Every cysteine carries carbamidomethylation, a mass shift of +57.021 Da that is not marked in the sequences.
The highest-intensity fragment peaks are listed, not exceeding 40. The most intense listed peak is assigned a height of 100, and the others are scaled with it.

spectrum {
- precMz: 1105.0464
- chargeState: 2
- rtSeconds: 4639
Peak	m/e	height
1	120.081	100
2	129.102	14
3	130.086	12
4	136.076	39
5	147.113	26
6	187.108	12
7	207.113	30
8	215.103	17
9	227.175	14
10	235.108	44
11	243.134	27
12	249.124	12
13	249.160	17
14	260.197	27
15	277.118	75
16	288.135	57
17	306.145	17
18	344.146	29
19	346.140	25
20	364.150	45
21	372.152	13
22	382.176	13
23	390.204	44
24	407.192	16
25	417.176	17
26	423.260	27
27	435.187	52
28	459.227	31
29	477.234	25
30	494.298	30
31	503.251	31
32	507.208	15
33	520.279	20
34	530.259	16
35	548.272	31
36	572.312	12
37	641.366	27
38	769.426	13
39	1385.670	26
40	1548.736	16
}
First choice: ASFELLYGGATSNEQFAYLK (confident)
PTMs: none; Elemental formula: C102H149N23O32; Calculated monoisotopic mass: 2208.0739 Da; Mass error: +2.0 ppm; Share of listed intensity explained: 85%; Bonds covered: 11 of 19; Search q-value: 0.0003; Protein match: Oligopeptide/dipeptide ABC transporter, periplasmic peptide-binding protein, putative (TDE_0985, Q73P15); Protein positions: 451-470; Species: Treponema denticola; Observed mass: 2208.078 Da; Residues the ladder does not order: A1-F3, G8-E14
Interpreted peaks: 147.11 is y1; 260.20 is y2; 423.26 is y3; 494.30 is y4; 641.37 is y5; 769.43 is y6; 1385.67 is y13; 1548.74 is y14; 306.15 is b3; 435.19 is b4; 548.27 is b5; 129.10 is y1-H2O; 130.09 is y1-NH3; 288.14 is b3-H2O; 417.18 is b4-H2O; 530.26 is b5-H2O; 407.19 is a4; 520.28 is a5; 207.11 is internal-SF-CO; 227.18 is internal-LL; 235.11 is internal-SF; 243.13 is internal-EL; 249.12 is internal-FE-CO; 277.12 is internal-FE; 346.14 is internal-SFE-H2O; 364.15 is internal-SFE; 372.15 is internal-NEQ; 382.18 is internal-FAY; 390.20 is internal-FEL; 477.23 is internal-SFEL; 120.08 is imm F; 136.08 is imm Y

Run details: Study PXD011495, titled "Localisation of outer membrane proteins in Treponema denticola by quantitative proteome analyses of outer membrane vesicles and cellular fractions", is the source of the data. The sample was prepared from Treponema denticola ATCC 35405. Experimental condition: strain: ATCC 35405. Peptides were produced with trypsin as the protease. MS2 spectra: HCD, acquired on Q Exactive.